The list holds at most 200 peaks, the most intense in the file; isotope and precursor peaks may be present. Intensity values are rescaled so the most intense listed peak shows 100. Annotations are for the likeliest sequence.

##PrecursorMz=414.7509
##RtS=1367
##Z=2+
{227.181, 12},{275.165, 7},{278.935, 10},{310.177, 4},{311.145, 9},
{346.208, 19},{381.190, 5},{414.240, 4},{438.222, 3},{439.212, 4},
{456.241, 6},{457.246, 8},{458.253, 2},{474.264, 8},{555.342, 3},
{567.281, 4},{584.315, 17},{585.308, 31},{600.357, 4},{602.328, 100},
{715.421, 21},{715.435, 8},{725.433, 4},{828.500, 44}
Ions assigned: 346.208 (y4), 474.264 (y5), 602.328 (y6), 715.421 (y7), 457.246 (y5-17), 585.308 (y6-17), 458.253 (y5-17 isotope)
Likeliest peptide: LIQQAAGK [99%]
Modified residues: none
Formula: C36H65N11O11
Cleavages seen: 4 of 7
Source protein: aldehyde dehydrogenase (NAD(+)) (aldh2.L, Q6DCT5)
Protein positions: 273-280
Species: Xenopus laevis
Order not shown by the fragments: A5-K8

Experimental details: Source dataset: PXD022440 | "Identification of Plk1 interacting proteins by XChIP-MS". Sample source (organism): Xenopus laevis. Formaldehyde cross-linked nuclei, sonication, immunoprecipitation with anti-Plk1 or pre-immune serum on protein A Sepharose, short SDS-PAGE, in-gel trypsin digestion; nanoRSLC C18 75 cm, 180 min gradient, TripleTOF 4600, DDA top 20 CID. Experimental condition: material: chromatin immunoprecipitate from sperm nuclei replicated in egg extract; extract: formaldehyde cross-linked chromatin immunoprecipitation, in-gel tryptic digest. The enzyme used for digestion was trypsin. Mass spectrometer: TripleTOF 4600.